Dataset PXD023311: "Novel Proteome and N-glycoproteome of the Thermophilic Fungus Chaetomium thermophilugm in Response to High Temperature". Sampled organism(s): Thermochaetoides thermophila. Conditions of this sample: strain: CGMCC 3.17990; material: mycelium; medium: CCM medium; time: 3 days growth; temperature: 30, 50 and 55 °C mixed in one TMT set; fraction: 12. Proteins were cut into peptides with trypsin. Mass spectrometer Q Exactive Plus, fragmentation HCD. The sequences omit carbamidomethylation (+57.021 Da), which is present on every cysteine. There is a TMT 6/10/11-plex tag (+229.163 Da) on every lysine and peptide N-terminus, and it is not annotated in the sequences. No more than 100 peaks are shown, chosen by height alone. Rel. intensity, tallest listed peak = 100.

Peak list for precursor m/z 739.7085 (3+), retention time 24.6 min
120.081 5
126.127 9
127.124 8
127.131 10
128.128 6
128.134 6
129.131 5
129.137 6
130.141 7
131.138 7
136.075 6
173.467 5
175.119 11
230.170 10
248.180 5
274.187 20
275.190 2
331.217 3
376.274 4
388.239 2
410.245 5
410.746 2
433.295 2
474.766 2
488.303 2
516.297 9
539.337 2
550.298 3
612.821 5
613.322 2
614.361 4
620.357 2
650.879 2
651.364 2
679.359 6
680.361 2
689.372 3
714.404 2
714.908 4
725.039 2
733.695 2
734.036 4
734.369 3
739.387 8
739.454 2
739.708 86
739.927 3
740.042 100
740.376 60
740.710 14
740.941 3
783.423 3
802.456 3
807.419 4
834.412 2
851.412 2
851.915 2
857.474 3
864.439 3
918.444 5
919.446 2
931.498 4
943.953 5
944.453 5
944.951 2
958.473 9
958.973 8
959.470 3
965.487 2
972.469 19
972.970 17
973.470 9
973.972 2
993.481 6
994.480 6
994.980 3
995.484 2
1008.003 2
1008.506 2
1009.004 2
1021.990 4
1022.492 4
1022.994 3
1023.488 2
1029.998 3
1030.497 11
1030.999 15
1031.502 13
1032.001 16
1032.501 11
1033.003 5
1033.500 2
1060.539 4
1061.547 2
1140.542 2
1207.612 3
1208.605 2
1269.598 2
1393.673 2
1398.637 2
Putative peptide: TGQYQGEFEEIRFEVR
Match confidence: secure, 99%
Modified residues: only the fixed ones
Theoretical neutral mass: 2216.1065 Da
Cleavages seen: 13 of 15
Source protein: Uncharacterized protein (CTHT_0073170, G0SHS2)
Organism: Chaetomium thermophilum
Neutral mass: 2216.104 Da
Order taken from the database: I11-R12, F13-E14
Assigned peaks: 120.081 is immonium F, 126.127 is reporter, 127.124 is reporter, 127.131 is reporter, 128.128 is reporter, 128.134 is reporter, 129.131 is reporter, 129.137 is reporter, 130.141 is reporter, 131.138 is reporter, 136.075 is immonium Y, 175.119 is y1, 230.170 is cleaved tag, 274.187 is y2, 275.190 is y2 isotope, 331.217 is b1, 388.239 is b2, 410.245 is y6(2+), 410.746 is y6(2+) isotope, 474.766 is y7(2+), 488.303 is a3, 516.297 is b3, 550.298 is y4, 612.821 is y9(2+), 613.322 is y9(2+) isotope, 651.364 is a4, 679.359 is b4, 680.361 is b4 isotope, 689.372 is y5-NH3, 734.036 is precursor-NH3(3+), 734.369 is precursor-NH3(3+) isotope, 739.708 is precursor(3+), 740.042 is precursor(3+) isotope, 740.376 is precursor(3+) 2nd isotope, 740.710 is precursor(3+) 3rd isotope, 802.456 is y6-NH3, 807.419 is b5, 834.412 is b12(2+), 851.412 is y13(2+), 851.915 is y13(2+) isotope, 864.439 is b6, 931.498 is y7-NH3, 943.953 is y15(2+), 944.453 is y15(2+) isotope, 944.951 is y15(2+) 2nd isotope, 965.487 is a7, 972.469 is b14(2+), 972.970 is b14(2+) isotope, 973.470 is b14(2+) 2nd isotope, 973.972 is b14(2+) 3rd isotope, 993.481 is b7, 994.480 is b7 isotope, 995.484 is b7 2nd isotope, 1060.539 is y8-NH3, 1061.547 is y8-NH3 isotope, 1140.542 is b8, 1207.612 is y9-NH3, 1208.605 is y9-NH3 isotope, 1269.598 is b9, 1393.673 is y11-NH3, 1398.637 is b10